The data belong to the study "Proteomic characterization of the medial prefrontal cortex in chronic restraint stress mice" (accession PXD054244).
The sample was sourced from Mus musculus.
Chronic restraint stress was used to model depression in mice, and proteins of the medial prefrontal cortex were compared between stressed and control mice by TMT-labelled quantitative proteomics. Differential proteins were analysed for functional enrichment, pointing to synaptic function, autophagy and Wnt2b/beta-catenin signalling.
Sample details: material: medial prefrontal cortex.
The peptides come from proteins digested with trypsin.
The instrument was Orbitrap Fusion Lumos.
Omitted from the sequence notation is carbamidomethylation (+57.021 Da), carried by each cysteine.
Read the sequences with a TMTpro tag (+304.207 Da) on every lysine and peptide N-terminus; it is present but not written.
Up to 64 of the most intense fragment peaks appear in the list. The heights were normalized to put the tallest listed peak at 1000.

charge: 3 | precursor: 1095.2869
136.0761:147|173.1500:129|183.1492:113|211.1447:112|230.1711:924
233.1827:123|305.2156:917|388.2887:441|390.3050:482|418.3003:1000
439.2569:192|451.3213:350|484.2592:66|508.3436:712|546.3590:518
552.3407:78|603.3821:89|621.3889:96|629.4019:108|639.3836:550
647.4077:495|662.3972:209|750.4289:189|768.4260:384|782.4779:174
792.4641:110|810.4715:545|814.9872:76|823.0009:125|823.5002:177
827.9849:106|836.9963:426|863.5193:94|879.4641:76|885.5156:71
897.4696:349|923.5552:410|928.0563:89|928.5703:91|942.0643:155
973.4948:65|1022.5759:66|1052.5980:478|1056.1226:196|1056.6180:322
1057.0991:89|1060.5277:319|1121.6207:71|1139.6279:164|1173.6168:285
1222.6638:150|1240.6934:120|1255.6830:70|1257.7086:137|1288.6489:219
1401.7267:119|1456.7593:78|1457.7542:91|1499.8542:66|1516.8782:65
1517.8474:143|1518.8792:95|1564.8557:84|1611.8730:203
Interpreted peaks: 136.0761 Imm-Y; 183.1492 int. PI-CO; 211.1447 int. PI; 305.2156 cleaved tag; 390.3050 a1; 418.3003 b1; 439.2569 int. PIID; 451.3213 y1; 508.3436 y2; 546.3590 b2; 552.3407 int. PIIDL; 603.3821 int. STK-H2O; 621.3889 int. STK; 629.4019 b3-H2O; 639.3836 y3; 647.4077 b3; 750.4289 int. ESTK; 768.4260 y4; 782.4779 a4; 792.4641 b4-H2O; 810.4715 b4; 827.9849 b9-H2O(2+); 836.9963 b9(2+); 879.4641 y5-H2O; 885.5156 b10(2+); 897.4696 y5; 923.5552 b5; 942.0643 b11(2+); 1052.5980 b6; 1056.1226 b13(2+); 1056.6180 b13(2+) isotope; 1060.5277 y6; 1121.6207 b7-H2O; 1139.6279 b7; 1173.6168 y7; 1222.6638 b8-H2O; 1288.6489 y8; 1401.7267 y9; 1611.8730 y11
First choice: IQTYLESTKPIIDLYEEMGK
Probability correct: 99%
Modified residues: only the fixed ones
Formula: C131[13C]21H246N26[15N]6O44S
Matched intensity: 76%
Bonds covered: 18 of 19
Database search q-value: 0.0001
Source protein: UMP-CMP kinase (Cmpk1, Q9DBP5)
Position in protein: 152-171
Order taken from the database: T8-K9